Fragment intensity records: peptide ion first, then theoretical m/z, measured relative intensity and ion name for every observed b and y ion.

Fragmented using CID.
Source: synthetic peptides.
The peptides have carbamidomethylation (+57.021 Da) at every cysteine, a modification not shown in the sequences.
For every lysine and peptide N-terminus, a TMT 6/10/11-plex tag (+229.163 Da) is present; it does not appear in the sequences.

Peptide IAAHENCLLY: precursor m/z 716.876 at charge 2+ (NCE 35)
343.254 1 b1
433.240 7 b6^2
485.328 2 b3
510.234 3 y8^2
513.255 16 b7^2
569.797 39 b8^2
622.387 3 b4
626.339 100 b9^2
751.430 3 b5
865.473 3 b6
1090.499 1 y9

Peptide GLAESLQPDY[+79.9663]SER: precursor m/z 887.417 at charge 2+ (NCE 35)
287.192 6 b1
304.162 1 y2
391.194 2 y3
400.276 15 b2
471.313 15 b3
600.355 40 b4
634.223 60 y4
687.387 24 b5
749.250 5 y5
800.472 35 b6
846.303 82 y6
928.530 100 b7
974.362 1 y7
1025.583 1 b8
1087.446 12 y8
1140.610 52 b9
1174.478 34 y9
1303.520 4 y10
1374.557 12 y11
1383.640 3 b10
1470.672 1 b11
1487.641 3 y12
1599.714 11 b12

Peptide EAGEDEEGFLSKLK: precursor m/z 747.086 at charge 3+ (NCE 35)
359.213 25 b1
376.276 39 y1
423.812 10 y3^2
430.250 13 b2
467.328 32 y4^2
487.271 10 b3
489.360 36 y2
523.871 23 y5^2
597.405 16 y6^2
616.314 30 b4
625.915 100 y7^2
690.437 35 y8^2
731.341 100 b5
754.958 66 y9^2
812.472 31 y10^2
846.618 18 y3
860.383 30 b6
875.949 57 b12^2
876.993 18 y11^2
905.504 49 y12^2
932.491 60 b13^2
933.650 61 y4
941.022 96 y13^2
989.426 36 b7
1046.734 45 y5
1193.802 21 y6
1250.824 7 y7
1306.600 13 b10
1379.866 2 y8
1393.632 5 b11
1508.909 2 y9

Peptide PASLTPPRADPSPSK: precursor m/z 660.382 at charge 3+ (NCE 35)
376.276 2 y1
398.260 1 b2
485.292 1 b3
525.319 2 b8^2
560.361 6 y3
598.376 2 b4
618.351 100 b10^2
640.862 5 y10^2
647.393 3 y4
691.385 2 y11^2
699.424 4 b5
710.393 2 b12^2
744.445 56 y5
747.927 2 y12^2
791.444 2 y13^2
826.962 2 y14^2
1235.695 1 b10

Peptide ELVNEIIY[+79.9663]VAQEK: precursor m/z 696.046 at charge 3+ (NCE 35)
317.192 2 y3^2
359.213 2 b1
376.276 100 y1
402.245 7 y5^2
472.297 2 b2
505.318 61 y2
523.760 11 y6^2
571.365 14 b3
580.302 16 y7^2
633.377 70 y3
636.844 18 y8^2
685.408 14 b4
704.414 25 y4
758.387 5 y10^2
803.482 14 y5
807.921 2 y11^2
814.451 16 b5
864.463 5 y12^2
927.535 34 b6
1040.619 20 b7
1046.512 7 y6
1159.596 2 y7
1283.649 11 b8
1382.717 7 b9
1453.754 9 b10

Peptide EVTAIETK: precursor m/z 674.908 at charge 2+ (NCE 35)
359.213 70 b1
360.229 5 y4^2
376.276 72 y1
446.271 2 y6^2
458.281 52 b2
477.323 100 y2
495.805 4 y7^2
559.329 49 b3
606.366 72 y3
630.366 100 b4
719.450 61 y4
743.450 63 b5
790.487 61 y5
872.493 77 b6
891.535 80 y6
973.540 36 b7
990.603 84 y7